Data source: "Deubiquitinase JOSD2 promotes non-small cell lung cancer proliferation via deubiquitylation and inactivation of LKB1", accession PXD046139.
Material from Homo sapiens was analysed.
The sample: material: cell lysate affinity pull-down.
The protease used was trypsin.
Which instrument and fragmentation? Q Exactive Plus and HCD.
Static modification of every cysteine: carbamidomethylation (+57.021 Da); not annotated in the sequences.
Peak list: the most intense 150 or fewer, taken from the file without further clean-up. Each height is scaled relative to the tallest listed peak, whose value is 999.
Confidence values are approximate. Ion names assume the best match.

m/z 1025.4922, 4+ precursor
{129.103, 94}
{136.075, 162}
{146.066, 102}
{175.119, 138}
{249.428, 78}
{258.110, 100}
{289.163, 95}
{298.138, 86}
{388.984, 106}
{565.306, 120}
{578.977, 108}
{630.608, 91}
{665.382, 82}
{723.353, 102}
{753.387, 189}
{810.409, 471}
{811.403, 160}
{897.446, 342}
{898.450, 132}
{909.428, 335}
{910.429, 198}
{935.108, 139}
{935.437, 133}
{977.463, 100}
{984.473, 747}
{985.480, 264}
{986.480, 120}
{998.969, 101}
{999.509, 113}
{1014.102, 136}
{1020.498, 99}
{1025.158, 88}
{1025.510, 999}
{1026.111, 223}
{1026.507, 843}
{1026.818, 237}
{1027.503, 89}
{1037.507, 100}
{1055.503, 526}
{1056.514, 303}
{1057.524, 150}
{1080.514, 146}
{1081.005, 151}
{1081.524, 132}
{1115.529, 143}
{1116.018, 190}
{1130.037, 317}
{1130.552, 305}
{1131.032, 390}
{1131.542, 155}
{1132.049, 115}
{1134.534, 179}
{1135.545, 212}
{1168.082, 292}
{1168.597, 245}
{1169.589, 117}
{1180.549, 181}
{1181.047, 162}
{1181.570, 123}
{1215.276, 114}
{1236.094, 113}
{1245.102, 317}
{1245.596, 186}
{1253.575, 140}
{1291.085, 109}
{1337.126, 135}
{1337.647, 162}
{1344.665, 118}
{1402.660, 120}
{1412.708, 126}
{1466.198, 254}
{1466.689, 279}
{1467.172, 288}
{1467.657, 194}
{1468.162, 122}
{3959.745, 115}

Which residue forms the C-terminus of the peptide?
Arginine (R)

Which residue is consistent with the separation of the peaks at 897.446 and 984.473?
The interval measures 87.027 and matches serine (S), residue mass 87.032.

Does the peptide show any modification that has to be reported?
Modifications to report: none.

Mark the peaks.
imm Y = 136.08; y1 = 175.12; QE internal = 258.11; y2 = 289.16; y4 = 565.31; b6 = 723.35; y6 = 753.39; y7 = 810.41; y8 = 897.45; y8 iso1 = 898.45; b7 = 909.43; b7 iso1 = 910.43; y9 = 984.47; y9 iso1 = 985.48; y9 iso2 = 986.48; b16²⁺ = 998.97; y10-H2O = 1037.51; y10 = 1055.50; y10 iso1 = 1056.51; y10 iso2 = 1057.52; b17²⁺ = 1080.51; b18²⁺ = 1130.04; b9 = 1134.53; b9 iso1 = 1135.55; b19²⁺ = 1180.55; b19²⁺ iso1 = 1181.05; b20-NH3²⁺ = 1236.09; b22²⁺ = 1337.13; b24²⁺ = 1466.20; b24²⁺ iso1 = 1466.69

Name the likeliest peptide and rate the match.
KGFDFQWPQPDKPMFFYVTQGQEEIASSGTSYLNR
How sure: high

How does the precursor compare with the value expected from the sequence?
Since the calculated m/z is 1025.4887, the error works out to +3.4 ppm.